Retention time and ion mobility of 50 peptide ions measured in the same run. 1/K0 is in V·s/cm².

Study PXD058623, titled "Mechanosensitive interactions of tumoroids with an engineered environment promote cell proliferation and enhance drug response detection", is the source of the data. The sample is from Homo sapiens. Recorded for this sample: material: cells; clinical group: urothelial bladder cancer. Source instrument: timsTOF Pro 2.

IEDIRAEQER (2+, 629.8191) RT 9.2 min; 1/K0 = 0.908
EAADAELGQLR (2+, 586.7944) RT 19.0 min; 1/K0 = 0.852
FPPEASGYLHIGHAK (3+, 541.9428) RT 21.1 min; 1/K0 = 0.840
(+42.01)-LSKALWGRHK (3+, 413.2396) RT 13.3 min; 1/K0 = 0.766
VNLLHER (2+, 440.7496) RT 11.7 min; 1/K0 = 0.782
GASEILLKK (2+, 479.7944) RT 12.4 min; 1/K0 = 0.799
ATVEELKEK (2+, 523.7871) RT 8.4 min; 1/K0 = 0.848
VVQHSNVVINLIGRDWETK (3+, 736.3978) RT 32.2 min; 1/K0 = 0.957
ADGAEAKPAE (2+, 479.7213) RT 5.4 min; 1/K0 = 0.756
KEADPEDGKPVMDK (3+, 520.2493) RT 7.3 min; 1/K0 = 0.827
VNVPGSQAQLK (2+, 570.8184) RT 14.8 min; 1/K0 = 0.877
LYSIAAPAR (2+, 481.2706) RT 18.7 min; 1/K0 = 0.807
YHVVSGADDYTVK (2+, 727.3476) RT 14.6 min; 1/K0 = 0.942
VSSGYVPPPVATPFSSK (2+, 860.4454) RT 29.5 min; 1/K0 = 1.051
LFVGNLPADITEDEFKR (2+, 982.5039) RT 34.7 min; 1/K0 = 1.172
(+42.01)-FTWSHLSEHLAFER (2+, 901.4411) RT 23.4 min; 1/K0 = 1.095
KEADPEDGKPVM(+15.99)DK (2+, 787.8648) RT 5.5 min; 1/K0 = 0.974
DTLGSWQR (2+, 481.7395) RT 18.1 min; 1/K0 = 0.791
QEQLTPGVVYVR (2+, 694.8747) RT 23.8 min; 1/K0 = 0.959
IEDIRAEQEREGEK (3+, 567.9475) RT 8.5 min; 1/K0 = 0.805
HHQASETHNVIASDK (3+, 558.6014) RT 6.0 min; 1/K0 = 0.768
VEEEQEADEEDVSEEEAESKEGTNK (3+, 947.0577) RT 12.7 min; 1/K0 = 1.029
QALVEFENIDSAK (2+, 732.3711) RT 28.8 min; 1/K0 = 0.981
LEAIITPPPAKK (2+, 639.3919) RT 17.9 min; 1/K0 = 0.929
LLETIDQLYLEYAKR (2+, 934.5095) RT 38.4 min; 1/K0 = 1.176
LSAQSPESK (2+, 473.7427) RT 8.0 min; 1/K0 = 0.789
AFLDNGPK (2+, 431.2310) RT 15.5 min; 1/K0 = 0.774
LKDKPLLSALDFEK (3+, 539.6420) RT 29.8 min; 1/K0 = 0.821
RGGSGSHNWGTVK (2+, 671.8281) RT 6.9 min; 1/K0 = 0.920
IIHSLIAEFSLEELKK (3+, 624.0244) RT 34.8 min; 1/K0 = 0.916
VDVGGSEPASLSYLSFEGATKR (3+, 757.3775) RT 31.8 min; 1/K0 = 1.011
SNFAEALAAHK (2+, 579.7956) RT 18.5 min; 1/K0 = 0.893
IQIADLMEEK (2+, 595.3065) RT 31.9 min; 1/K0 = 0.902
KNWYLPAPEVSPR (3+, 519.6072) RT 25.9 min; 1/K0 = 0.839
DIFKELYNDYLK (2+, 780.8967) RT 39.4 min; 1/K0 = 1.046
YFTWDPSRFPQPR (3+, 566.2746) RT 31.7 min; 1/K0 = 0.809
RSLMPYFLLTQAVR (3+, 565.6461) RT 38.5 min; 1/K0 = 0.858
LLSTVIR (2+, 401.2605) RT 23.6 min; 1/K0 = 0.756
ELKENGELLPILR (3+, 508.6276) RT 32.2 min; 1/K0 = 0.819
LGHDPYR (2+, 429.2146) RT 6.8 min; 1/K0 = 0.761
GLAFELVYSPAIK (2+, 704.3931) RT 38.1 min; 1/K0 = 0.980
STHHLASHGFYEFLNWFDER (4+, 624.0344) RT 41.1 min; 1/K0 = 0.874
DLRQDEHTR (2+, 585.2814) RT 5.6 min; 1/K0 = 0.868
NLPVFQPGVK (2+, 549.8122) RT 26.4 min; 1/K0 = 0.840
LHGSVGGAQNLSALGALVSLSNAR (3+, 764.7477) RT 37.6 min; 1/K0 = 1.031
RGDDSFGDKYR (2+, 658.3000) RT 8.5 min; 1/K0 = 0.895
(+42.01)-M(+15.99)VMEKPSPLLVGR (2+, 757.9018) RT 29.4 min; 1/K0 = 1.051
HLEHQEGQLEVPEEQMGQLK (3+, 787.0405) RT 20.4 min; 1/K0 = 0.906
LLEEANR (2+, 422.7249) RT 14.7 min; 1/K0 = 0.769
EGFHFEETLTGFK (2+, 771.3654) RT 32.3 min; 1/K0 = 0.996